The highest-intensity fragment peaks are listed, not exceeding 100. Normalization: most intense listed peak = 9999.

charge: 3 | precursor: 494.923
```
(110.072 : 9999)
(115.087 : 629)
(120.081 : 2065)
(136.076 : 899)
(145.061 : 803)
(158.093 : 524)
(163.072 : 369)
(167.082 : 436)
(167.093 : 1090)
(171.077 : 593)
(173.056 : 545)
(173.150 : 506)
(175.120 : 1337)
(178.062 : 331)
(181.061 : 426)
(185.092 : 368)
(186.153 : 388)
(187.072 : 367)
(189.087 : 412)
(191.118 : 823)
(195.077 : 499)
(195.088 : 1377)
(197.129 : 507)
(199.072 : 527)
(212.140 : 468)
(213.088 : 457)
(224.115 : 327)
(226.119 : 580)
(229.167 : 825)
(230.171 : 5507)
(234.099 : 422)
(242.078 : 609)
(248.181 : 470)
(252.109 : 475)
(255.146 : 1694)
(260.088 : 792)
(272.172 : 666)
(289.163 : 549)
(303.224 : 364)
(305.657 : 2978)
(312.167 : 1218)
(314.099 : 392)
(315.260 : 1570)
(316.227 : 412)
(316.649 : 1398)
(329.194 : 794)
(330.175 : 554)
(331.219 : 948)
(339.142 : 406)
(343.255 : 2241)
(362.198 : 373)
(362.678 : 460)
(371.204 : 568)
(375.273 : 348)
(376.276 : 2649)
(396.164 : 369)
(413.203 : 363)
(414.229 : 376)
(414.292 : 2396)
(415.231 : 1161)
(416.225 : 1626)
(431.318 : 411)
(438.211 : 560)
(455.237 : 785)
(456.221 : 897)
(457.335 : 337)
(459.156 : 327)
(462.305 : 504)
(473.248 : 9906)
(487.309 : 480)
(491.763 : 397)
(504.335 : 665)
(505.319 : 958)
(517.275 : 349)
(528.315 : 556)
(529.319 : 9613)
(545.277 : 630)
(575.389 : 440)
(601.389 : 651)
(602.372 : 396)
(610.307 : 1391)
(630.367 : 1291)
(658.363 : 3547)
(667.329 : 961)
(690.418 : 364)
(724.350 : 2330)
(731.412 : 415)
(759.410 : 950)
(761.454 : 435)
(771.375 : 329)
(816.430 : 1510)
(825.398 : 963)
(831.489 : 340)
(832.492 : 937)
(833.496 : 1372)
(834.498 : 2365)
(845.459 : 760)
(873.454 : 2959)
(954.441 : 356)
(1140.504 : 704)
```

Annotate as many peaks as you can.
175.12 y(1), 272.17 y(2), 329.19 y(3), 416.23 y(4), 473.25 y(5), 610.31 y(6), 305.66 y(6)²⁺, 667.33 y(7), 724.35 y(8), 362.68 y(8)²⁺, 825.40 y(9), 413.20 y(9)²⁺, 954.44 y(10), 1140.50 y(12), 343.26 b(1), 414.29 b(2), 529.32 b(3), 658.36 b(4), 759.41 b(5), 816.43 b(6), 873.45 b(7), 158.09 y(1)-NH3, 255.15 y(2)-NH3, 312.17 y(3)-NH3, 455.24 y(5)-H2O, 456.22 y(5)-NH3, 315.26 a(1), 630.37 a(4), 731.41 a(5), 845.46 a(7), 145.06 GS internal, 167.09 GH-CO internal, 187.07 AN(deam) internal, 195.09 GH internal, 252.11 GGH internal, 339.14 GHGS internal, 110.07 Imm-H, 230.17 intact tag

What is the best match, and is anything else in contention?
- (tmt)-IAN(deam)ETGGHGSGPR (very high, 99%)

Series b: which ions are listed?
b1, b2, b3, b4, b5, b6 and b7.

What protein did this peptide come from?
Beta-glucuronidase (Gusb, P12265), residues 625 to 637.

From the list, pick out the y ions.
y1, y2, y3, y4, y5, y6, y7, y8, y9, y10 and y12.

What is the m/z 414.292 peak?
m/z 414.292: b(2), the first 2 residues (IA), charge 1+.